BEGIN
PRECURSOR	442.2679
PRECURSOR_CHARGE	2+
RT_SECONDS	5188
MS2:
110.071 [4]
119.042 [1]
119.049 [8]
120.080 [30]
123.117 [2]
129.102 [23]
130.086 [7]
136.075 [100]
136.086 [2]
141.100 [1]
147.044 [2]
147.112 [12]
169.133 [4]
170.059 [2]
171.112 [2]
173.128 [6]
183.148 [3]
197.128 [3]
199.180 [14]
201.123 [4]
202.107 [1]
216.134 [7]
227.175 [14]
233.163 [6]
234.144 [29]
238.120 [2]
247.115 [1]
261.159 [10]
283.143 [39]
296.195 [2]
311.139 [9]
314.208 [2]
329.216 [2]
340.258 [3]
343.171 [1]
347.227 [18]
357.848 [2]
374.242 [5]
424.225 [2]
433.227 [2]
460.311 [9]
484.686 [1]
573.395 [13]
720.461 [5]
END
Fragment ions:
| m/z | ion |
|---|---|
| 147.11 | y1 +K |
| 234.14 | y2 +S |
| 347.23 | y3 +I |
| 460.31 | y4 +I |
| 573.40 | y5 +L |
| 720.46 | y6 +F |
| 311.14 | b2 +YF |
| 424.23 | b3 +L |
| 129.10 | y1-H2O |
| 130.09 | y1-NH3 |
| 216.13 | y2-H2O |
| 329.22 | y3-H2O |
| 283.14 | a2 |
| 173.13 | IS-CO internal |
| 199.18 | LI-CO internal |
| 201.12 | IS internal |
| 227.18 | LI internal |
| 233.16 | FL-CO internal |
| 261.16 | FL internal |
| 296.20 | IIS-H2O internal |
| 314.21 | IIS internal |
| 340.26 | LII internal |
| 374.24 | FLI internal |
| 120.08 | immonium F |
| 136.08 | immonium Y |
Likeliest peptide: YFLIISK (confidence 99%)
Modified residues: none
Molecular formula: C45H70N8O10
Theoretical neutral mass: 882.5215 Da
Precursor mass error: -0.3 ppm
Explained intensity: 89%
Source protein: Protein BCP1 (DASC09_020990, A0AAV5QJI4)
Residues: 199-205
Order not shown by the fragments: none

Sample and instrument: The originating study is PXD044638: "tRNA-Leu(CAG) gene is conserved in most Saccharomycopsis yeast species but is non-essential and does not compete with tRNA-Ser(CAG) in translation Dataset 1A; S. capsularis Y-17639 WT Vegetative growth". Source organism: Saccharomycopsis capsularis. Sample conditions: strain: NRRL Y-17639; genotype: wild type; material: cells; medium: YPD agar; time: vegetative growth, 3 days. Proteolysis: trypsin. The fragmentation method was HCD, and the measurements were made on Q Exactive.